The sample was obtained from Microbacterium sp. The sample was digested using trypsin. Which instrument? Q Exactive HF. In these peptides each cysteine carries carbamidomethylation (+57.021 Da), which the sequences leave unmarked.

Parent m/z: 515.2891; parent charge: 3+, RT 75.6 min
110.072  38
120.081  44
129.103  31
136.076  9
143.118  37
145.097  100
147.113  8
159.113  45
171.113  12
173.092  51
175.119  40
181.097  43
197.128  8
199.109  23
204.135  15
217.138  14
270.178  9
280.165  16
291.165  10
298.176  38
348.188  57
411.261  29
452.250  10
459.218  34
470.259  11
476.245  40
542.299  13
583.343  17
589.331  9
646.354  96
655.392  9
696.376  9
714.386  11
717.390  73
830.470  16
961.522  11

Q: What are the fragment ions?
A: y1 +K (147.113); y2 +G (204.135); y3 +S (291.165); y4 +G (348.188); y5 +Q (476.245); y6 +L (589.331); y7 +G (646.354); y8 +A (717.390); y9 +L (830.470); y10 +M (961.522); b2 +TA (173.092); b5 +PTV (470.259); b6 +I (583.343); b7 +M (714.386); y1-H2O (129.103); y5-NH3 (459.218); b5-H2O (452.250); b7-H2O (696.376); a2 (145.097); internal GL-CO (143.118); internal GL (171.113); internal PT-H2O (181.097); internal PT (199.109); internal PTV-H2O (280.165); internal PTV (298.176); internal PTVI (411.261); internal PTVIM (542.299)

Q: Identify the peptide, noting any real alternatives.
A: TAPTVIMLAGLQGSGK, 0.99